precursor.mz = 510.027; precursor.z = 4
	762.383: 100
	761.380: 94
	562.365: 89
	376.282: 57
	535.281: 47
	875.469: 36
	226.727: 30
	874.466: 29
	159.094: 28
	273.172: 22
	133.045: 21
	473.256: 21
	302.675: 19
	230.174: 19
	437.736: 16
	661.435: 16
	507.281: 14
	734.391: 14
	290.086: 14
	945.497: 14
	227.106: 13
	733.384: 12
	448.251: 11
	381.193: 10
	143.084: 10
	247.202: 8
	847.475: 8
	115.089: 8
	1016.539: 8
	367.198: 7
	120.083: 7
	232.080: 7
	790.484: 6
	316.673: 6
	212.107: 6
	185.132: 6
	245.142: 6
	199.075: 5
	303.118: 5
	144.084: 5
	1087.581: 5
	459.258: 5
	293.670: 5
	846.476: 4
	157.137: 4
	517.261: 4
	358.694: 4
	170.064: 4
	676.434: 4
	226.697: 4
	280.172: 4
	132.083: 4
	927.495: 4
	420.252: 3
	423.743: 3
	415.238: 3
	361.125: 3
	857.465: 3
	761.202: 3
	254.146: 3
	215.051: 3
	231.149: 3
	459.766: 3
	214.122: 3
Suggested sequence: [+229.1629]-W[+31.9898]SPELAAAC[+57.0215]EVWK[+229.1629] 90%
PTMs: a TMT 6/10/11-plex tag on the N-terminus, dioxidation on W1, carbamidomethylation on C9 and a TMT 6/10/11-plex tag on K13
Calculated mass: 2036.0443 Da
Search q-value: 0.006
Organism: Arabidopsis thaliana
Neutral mass: 2036.079 Da
Order taken from the database: P3-E4
Annotated peaks: b(4) (761.380); y(2) (562.365); y(1) (376.282); b(2) (535.281); b(5) (874.466); Imm-W (159.094); y(2)-NH3++ (273.172); Imm-C(cam) (133.045); intact tag (230.174); y(3) (661.435); a(2) (507.281); int C[+57.0215]E (290.086); b(6) (945.497); int PE (227.106); a(4) (733.384); b(1) (448.251); int AA (143.084); int AA-CO (115.089); b(7) (1016.539); int AC[+57.0215] (232.080); y(4) (790.484); int LA (185.132); int AAC[+57.0215] (303.118); b(8) (1087.581); a(5) (846.476); int LA-CO (157.137); b(6)-H2O (927.495); a(1) (420.252); int AC[+57.0215]E (361.125); int AAA (214.122)

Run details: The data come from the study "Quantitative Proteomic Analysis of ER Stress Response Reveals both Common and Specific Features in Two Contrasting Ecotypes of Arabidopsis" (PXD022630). The biological source of the sample is Arabidopsis thaliana. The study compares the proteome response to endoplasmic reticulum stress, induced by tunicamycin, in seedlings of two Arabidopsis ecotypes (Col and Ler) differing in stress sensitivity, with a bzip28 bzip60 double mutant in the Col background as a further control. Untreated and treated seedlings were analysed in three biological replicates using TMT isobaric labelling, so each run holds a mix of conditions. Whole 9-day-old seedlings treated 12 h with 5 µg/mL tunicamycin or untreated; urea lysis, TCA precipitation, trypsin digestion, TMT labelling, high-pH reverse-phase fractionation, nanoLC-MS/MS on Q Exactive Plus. Conditions of this sample: material: whole seedlings. Digestion enzyme: trypsin. Note that fragmentation was by HCD.